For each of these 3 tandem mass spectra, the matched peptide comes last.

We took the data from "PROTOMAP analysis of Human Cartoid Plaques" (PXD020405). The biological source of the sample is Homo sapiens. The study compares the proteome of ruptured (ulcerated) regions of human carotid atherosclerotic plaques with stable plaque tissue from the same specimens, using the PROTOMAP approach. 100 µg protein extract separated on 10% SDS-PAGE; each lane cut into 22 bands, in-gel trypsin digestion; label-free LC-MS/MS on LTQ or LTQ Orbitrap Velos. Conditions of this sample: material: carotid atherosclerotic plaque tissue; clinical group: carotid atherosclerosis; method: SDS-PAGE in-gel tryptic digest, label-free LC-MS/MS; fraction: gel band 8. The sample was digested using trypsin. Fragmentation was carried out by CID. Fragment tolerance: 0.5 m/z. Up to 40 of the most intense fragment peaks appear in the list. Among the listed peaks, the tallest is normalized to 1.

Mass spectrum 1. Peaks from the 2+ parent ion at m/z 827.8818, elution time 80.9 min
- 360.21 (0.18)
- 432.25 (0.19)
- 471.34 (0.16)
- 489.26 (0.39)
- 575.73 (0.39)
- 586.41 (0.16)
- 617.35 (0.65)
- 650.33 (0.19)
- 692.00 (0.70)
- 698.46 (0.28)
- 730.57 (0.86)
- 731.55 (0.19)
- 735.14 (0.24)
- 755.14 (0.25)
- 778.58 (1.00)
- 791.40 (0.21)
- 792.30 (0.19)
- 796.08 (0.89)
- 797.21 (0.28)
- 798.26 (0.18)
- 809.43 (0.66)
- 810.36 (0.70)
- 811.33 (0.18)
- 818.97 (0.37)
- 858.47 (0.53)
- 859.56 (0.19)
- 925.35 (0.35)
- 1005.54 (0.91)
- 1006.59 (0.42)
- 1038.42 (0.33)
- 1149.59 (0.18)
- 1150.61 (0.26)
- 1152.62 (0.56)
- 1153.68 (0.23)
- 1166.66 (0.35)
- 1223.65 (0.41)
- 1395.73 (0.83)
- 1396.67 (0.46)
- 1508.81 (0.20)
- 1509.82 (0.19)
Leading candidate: VC(cam)GDAM(ox)FQLQENVK 99%
Elemental formula: C69H111N19O24S2 | Precursor mass error: -0.0 ppm | Share of listed intensity explained: 65% | Protein: Integrin alpha-7 (ITGA7, Q13683) | Protein's organism: Homo sapiens
Assigned peaks: 360.21 (y3) | 432.25 (b4) | 471.34 (y4-H2O) | 489.26 (y4) | 617.35 (y5) | 650.33 (b6) | 698.46 (y12²⁺) | 730.57 (y6) | 731.55 (y6 iso1) | 778.58 (y13²⁺) | 818.97 (precursor-H2O²⁺) | 858.47 (y7) | 859.56 (y7 iso1) | 925.35 (b8) | 1005.54 (y8) | 1006.59 (y8 iso1) | 1038.42 (b9) | 1149.59 (b10-NH3) | 1152.62 (y9) | 1153.68 (y9 iso1) | 1223.65 (y10) | 1395.73 (y12) | 1396.67 (y12 iso1) | 1508.81 (b13) | 1509.82 (b13 iso1)

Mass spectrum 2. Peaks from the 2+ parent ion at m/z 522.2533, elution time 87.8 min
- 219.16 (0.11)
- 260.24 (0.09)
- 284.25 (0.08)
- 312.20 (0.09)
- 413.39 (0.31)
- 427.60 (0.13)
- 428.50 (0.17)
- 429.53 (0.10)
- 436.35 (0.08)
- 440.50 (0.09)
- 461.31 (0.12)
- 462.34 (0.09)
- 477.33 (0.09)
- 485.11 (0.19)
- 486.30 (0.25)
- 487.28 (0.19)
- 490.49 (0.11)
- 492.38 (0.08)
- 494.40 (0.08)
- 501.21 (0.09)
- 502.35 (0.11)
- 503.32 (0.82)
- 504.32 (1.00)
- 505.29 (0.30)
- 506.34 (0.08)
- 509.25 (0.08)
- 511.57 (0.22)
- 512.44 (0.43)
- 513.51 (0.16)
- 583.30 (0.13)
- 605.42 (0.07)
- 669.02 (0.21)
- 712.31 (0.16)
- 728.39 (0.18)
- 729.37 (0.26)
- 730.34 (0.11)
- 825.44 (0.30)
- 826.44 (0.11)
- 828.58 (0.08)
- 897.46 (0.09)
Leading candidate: FALEM(ox)FNR 90%
Elemental formula: C47H70N12O13S | Precursor mass error: +1.4 ppm | Share of listed intensity explained: 18% | Protein: Cathepsin F (CTSF, Q9UBX1) | Protein's organism: Homo sapiens
Assigned peaks: 219.16 (b2) | 413.39 (y6²⁺) | 436.35 (y3) | 461.31 (b4) | 583.30 (y4) | 712.31 (y5) | 825.44 (y6) | 826.44 (y6 iso1)

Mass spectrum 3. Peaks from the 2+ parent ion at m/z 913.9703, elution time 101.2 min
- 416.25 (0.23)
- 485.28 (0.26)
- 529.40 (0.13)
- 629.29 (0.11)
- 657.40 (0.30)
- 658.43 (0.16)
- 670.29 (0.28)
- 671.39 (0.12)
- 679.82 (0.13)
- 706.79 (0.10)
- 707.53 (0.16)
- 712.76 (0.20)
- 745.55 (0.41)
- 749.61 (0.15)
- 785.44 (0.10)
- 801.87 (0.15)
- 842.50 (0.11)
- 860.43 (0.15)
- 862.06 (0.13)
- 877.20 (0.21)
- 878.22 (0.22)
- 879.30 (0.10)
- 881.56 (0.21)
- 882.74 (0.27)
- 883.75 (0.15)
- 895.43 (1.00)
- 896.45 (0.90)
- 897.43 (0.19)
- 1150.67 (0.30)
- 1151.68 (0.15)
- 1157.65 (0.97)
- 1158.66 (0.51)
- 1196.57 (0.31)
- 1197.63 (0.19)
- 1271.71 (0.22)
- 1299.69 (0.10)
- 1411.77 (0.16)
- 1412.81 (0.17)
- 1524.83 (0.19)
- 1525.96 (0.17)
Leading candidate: (pyro)-QLIM(ox)ANPQM(ox)QQLIQR 99%
Elemental formula: C77H131N23O24S2 | Precursor mass error: +4.5 ppm | Share of listed intensity explained: 55%
Assigned peaks: 416.25 (y3) | 485.28 (b4) | 529.40 (y4) | 657.40 (y5) | 658.43 (y5 iso1) | 670.29 (b6) | 671.39 (b6 iso1) | 745.55 (y12²⁺) | 785.44 (y6) | 801.87 (y13²⁺) | 895.43 (b8) | 1157.65 (y9) | 1158.66 (y9 iso1) | 1271.71 (y10) | 1411.77 (b12) | 1412.81 (b12 iso1) | 1524.83 (b13) | 1525.96 (b13 iso1)